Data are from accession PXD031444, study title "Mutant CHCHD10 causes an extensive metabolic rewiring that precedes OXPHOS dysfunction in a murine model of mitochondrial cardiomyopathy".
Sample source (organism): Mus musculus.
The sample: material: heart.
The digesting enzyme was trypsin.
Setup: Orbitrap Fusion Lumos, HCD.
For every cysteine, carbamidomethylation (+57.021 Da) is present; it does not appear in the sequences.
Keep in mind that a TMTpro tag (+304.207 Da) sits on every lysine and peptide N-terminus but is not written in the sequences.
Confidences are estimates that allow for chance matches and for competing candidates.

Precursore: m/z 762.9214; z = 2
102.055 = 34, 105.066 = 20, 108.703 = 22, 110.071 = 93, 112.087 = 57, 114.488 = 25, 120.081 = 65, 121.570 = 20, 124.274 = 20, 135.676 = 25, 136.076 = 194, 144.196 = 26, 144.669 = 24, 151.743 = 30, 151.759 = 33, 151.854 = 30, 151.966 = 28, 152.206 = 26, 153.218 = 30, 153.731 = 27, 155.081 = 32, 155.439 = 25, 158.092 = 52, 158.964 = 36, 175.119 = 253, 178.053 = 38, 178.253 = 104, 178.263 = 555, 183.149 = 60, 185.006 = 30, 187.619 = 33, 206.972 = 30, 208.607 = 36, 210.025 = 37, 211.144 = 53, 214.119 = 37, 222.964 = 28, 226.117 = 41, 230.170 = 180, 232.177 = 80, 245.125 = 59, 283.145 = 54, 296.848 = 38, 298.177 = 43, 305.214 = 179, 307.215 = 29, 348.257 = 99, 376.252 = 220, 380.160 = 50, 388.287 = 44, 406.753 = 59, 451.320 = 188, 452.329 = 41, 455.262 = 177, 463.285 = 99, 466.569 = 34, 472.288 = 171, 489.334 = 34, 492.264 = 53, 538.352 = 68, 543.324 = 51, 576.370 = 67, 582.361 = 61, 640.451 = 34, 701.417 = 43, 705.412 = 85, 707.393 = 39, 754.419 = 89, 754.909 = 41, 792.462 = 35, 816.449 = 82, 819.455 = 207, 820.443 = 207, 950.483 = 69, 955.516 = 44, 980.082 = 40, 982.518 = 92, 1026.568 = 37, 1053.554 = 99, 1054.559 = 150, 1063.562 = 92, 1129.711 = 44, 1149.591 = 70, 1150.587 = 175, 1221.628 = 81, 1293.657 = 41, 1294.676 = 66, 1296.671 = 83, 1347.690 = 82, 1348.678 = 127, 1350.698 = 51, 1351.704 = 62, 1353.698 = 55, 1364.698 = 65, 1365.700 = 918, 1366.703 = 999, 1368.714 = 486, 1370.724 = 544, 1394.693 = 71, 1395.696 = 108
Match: ASLENYAPLSR (confident, 99%)
Modifications: only the fixed ones | Chemical formula: C61[13C]7H110N16[15N]2O21 | Monoisotopic mass: 1523.8268 Da | Share of listed intensity explained: 23% | Source protein: Cytochrome b-c1 complex subunit 2, mitochondrial (Uqcrc2, Q9DB77) | Residues: 50-60 | Taxon: Mus musculus | Neutral mass: 1523.828 Da | Cleavage: one end was not made by the enzyme
Peak labels: 175.119: y1 | 376.252: b1 | 819.455: b5 | 136.076: Y immonium | 305.214: intact tag | 455.262: y4-NH3 | 472.288: y4 | 1053.554: b7 | 348.257: a1 | 463.285: b2 | 982.518: b6 | 705.412: b4 | 1149.591: y10 | 576.370: b3 | 245.125: y2-NH3 | 112.087: R-NH3 immonium | 158.092: y1-NH3 | 543.324: y5 | 298.177: PLS internal | 102.055: E immonium